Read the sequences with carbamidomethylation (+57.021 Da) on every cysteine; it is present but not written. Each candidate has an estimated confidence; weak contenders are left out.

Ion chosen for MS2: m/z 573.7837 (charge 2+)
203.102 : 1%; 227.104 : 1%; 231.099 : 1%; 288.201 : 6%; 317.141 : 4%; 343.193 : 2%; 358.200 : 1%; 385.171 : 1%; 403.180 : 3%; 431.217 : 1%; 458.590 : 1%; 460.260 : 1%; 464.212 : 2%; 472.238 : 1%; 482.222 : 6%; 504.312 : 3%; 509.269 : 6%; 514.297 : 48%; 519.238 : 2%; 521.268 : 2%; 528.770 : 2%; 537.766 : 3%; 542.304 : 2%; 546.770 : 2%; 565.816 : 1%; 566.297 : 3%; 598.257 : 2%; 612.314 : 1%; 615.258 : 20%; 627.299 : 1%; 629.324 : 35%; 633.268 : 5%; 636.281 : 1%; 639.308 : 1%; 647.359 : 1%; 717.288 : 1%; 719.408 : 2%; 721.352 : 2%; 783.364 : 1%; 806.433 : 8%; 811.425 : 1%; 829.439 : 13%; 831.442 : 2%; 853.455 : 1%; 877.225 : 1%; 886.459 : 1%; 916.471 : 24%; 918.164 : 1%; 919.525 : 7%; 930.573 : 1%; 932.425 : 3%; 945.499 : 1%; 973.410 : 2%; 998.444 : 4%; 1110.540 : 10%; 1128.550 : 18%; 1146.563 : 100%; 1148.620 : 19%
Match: ETSK[Lactyl]DPELR [strong]
Modifications: lactylation on K4
Precursor error: -3.1 ppm
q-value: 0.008
Source protein: Sepiapterin reductase (Spr, Q64105)
Protein positions: 212-220
Taxon: Mus musculus
Measured neutral mass: 1145.553 Da
Order not shown by the fragments: P6-E7, L8-R9
Peaks accounted for: 1146.563 (prec); 514.297 (y4); 629.324 (y5); 916.471 (y7); 615.258 (b5-18); 829.439 (y6); 288.201 (y2); 509.269 (y8^2); 633.268 (b5); 317.141 (b5^2); 403.180 (int SK[Lactyl]D); 385.171 (int SK[Lactyl]D-18); 227.104 (int PE); 231.099 (b2); 811.425 (y6-18); 203.102 (a2)

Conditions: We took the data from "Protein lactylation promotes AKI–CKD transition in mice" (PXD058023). Source organism: Mus musculus. The digest was prepared with trypsin. The spectra were recorded on timsTOF Pro. Peaks come from MaxQuant's processed lists, in which most multiply charged fragments are given as 1+.